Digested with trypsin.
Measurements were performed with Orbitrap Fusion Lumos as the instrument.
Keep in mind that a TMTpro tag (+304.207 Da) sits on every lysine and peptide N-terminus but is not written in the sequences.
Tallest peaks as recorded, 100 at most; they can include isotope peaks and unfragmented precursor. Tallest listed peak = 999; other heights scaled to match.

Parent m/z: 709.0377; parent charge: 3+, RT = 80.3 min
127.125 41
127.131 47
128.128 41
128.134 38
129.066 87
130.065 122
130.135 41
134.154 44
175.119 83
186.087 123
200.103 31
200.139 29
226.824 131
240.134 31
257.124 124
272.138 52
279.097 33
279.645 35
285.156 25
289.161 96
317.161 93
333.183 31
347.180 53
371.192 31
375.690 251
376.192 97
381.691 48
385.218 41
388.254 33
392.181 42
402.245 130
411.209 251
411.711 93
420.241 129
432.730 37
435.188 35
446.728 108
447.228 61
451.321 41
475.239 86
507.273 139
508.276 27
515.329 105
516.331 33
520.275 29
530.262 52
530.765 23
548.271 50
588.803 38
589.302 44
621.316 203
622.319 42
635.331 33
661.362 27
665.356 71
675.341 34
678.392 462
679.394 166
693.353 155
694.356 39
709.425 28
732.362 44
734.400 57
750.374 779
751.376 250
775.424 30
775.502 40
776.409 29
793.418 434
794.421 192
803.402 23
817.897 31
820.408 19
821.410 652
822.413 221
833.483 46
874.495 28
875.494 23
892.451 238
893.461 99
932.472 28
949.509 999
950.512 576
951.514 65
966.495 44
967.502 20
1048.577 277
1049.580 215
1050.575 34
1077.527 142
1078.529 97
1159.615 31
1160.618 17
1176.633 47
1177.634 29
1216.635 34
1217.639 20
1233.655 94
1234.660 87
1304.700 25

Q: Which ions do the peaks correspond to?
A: 175.119 y1 +R, 289.161 y2 +N, 402.245 y3 +I, 515.329 y4 +L, 678.392 y5 +Y, 793.418 y6 +D, 949.509 y8 +GV, 1048.577 y9 +V, 1176.633 y10 +Q, 1233.655 y11 +G, 1304.700 y12 +A, 420.241 b1 +D, 507.273 b2 +S, 693.353 b3 +W, 750.374 b4 +G, 821.410 b5 +A, 892.451 b6 +A, 1077.527 b8 +GQ, 272.138 y2-NH3, 385.218 y3-NH3, 661.362 y5-NH3, 1159.615 y10-NH3, 1216.635 y11-NH3, 675.341 b3-H2O, 732.362 b4-H2O, 803.402 b5-H2O, 665.356 a3, 129.066 int. GA, 186.087 int. GQ, 200.103 int. GAA, 257.124 int. AGQ, 279.097 int. DY, 285.156 int. GQV, 371.192 int. VGVD, 392.181 int. DYL, 435.188 int. GVDY, 127.125 tag reporter, 127.131 tag reporter, 128.128 tag reporter, 128.134 tag reporter, 130.135 tag reporter, 134.154 tag reporter, 508.276 b2 isotope, 516.331 y4 isotope, 679.394 y5 isotope, 694.356 b3 isotope, 751.376 b4 isotope, 794.421 y6 isotope, 822.413 b5 isotope, 893.461 b6 isotope, 950.512 y8 isotope, 951.514 y8 2nd isotope, 1049.580 y9 isotope, 1050.575 y9 2nd isotope, 1078.529 b8 isotope, 1160.618 y10-NH3 isotope, 1177.634 y10 isotope, 1217.639 y11-NH3 isotope, 1234.660 y11 isotope

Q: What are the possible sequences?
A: DSWGAAGQVGVDYLINR
Match probability: 0.99
Other possibilities: nothing close

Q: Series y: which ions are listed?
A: y1, y2, y3, y4, y5, y6, y8, y9, y10, y11 and y12.

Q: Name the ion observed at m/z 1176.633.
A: m/z 1176.633, ion y10, the last 10 residues (QVGVDYLINR), charge 1+.

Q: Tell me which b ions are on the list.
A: b1, b2, b3, b4, b5, b6 and b8.